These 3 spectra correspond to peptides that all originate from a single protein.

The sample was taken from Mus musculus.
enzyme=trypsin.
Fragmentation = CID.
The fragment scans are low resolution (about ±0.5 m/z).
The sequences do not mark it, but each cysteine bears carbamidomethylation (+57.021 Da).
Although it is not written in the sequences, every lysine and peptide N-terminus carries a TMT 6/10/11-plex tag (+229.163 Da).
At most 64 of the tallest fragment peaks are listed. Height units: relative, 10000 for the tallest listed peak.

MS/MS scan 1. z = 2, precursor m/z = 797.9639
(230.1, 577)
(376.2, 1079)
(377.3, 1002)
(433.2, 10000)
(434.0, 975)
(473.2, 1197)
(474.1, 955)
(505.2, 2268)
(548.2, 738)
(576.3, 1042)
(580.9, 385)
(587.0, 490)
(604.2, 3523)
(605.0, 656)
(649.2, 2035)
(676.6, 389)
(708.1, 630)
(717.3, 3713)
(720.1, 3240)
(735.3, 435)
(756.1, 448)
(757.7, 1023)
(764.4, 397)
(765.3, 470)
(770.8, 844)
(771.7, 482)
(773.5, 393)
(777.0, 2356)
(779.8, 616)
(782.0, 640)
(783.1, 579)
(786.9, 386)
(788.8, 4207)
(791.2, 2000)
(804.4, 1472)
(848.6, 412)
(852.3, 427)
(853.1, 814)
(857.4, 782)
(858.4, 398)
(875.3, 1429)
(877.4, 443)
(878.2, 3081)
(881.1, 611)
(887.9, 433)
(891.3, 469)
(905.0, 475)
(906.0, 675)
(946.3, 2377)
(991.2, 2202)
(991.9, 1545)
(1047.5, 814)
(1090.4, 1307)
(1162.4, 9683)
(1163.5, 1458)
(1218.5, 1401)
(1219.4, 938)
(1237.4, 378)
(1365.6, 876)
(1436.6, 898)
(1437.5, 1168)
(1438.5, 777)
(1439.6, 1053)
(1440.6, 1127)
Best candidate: FQVLSAATDGK
ID confidence: 0.99
Explained peaks:
376.2  y1
433.2  y2
434.0  y2 M+1
505.2  b2
548.2  y3
576.3  a3
587.0  b3-NH3
604.2  b3
605.0  b3 M+1
649.2  y4
717.3  b4
720.1  y5
788.8  prec-H2O 2+
791.2  y6
804.4  b5
857.4  b6-H2O
875.3  b6
878.2  y7
946.3  b7
1047.5  b8
1090.4  y9
1162.4  b9
1163.5  b9 M+1
1218.5  y10

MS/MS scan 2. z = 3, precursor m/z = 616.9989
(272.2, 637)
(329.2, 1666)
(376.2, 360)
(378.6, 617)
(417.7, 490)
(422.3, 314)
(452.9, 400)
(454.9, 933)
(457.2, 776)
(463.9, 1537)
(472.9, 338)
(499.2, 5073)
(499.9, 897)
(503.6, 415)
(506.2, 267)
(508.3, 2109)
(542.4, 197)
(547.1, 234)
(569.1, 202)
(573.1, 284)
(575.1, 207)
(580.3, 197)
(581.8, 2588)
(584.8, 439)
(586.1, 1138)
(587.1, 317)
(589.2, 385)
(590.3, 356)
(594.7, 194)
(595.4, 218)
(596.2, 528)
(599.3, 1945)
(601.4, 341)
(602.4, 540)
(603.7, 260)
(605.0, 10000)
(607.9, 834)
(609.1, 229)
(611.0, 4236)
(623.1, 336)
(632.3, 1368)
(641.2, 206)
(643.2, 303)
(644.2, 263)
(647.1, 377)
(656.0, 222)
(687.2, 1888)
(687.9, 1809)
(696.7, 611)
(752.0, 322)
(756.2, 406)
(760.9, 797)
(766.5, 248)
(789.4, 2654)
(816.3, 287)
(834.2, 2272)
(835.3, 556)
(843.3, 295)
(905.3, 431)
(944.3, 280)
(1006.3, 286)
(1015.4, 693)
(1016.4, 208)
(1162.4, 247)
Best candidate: VWQLSTAFTEQGPR
ID confidence: 0.99
Explained peaks:
272.2  y2
329.2  y3 or b1
417.7  y7 2+
457.2  y4
499.2  b7-H2O 2+
508.3  b7 2+
581.8  b8 2+
586.1  y5
587.1  y5 M+1
603.7  y11 2+
611.0  prec-H2O 3+
632.3  b9 2+
643.2  b3
687.2  y6
687.9  b10-H2O 2+
696.7  b10 2+
756.2  b4
789.4  b12 2+
834.2  y7
835.3  y7 M+1
843.3  b5
905.3  y8
944.3  b6
1006.3  y9
1015.4  b7
1016.4  b7 M+1

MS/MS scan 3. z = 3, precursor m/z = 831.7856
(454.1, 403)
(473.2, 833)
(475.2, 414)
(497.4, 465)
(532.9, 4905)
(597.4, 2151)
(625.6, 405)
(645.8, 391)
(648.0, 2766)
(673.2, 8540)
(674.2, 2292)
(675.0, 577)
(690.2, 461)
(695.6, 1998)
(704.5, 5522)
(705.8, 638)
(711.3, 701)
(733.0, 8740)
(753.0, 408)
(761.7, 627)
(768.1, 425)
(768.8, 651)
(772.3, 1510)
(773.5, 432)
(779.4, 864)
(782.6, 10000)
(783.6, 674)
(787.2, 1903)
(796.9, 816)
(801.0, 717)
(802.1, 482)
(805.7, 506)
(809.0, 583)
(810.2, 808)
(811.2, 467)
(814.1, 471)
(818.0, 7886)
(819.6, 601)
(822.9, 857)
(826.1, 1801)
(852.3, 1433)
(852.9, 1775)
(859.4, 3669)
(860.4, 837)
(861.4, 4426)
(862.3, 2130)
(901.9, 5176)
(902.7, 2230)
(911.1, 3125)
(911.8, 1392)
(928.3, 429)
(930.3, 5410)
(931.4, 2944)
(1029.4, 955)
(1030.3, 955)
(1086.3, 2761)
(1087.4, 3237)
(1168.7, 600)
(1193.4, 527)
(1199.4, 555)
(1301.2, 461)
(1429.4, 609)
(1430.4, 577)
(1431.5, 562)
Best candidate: GRPAPLQDETLGVASVPSQWR
ID confidence: 0.99
Explained peaks:
475.2  b7 2+
532.9  b8 2+
597.4  b9 2+
648.0  b10 2+
673.2  y5
674.2  y5 M+1
690.2  b5-H2O
704.5  b11 2+
733.0  b12 2+
772.3  y6
773.5  y6 M+1
782.6  b13 2+
818.0  b14 2+
852.3  b15-H2O 2+
859.4  y7
860.4  y7 M+1
861.4  b15 2+
901.9  b16-H2O 2+
911.1  b16 2+
930.3  y8
1029.4  y9
1086.3  y10
1193.4  b9

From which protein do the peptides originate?
Cytoplasmic dynein 2 intermediate chain 2 (Dync2i2, Q5U4F6).

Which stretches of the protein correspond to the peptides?
GRPAPLQDETLGVASVPSQWR (33-53), FQVLSAATDGK (285-295), VWQLSTAFTEQGPR (510-523).

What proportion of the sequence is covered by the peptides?
Coverage: 46 of 537 residues, 9%.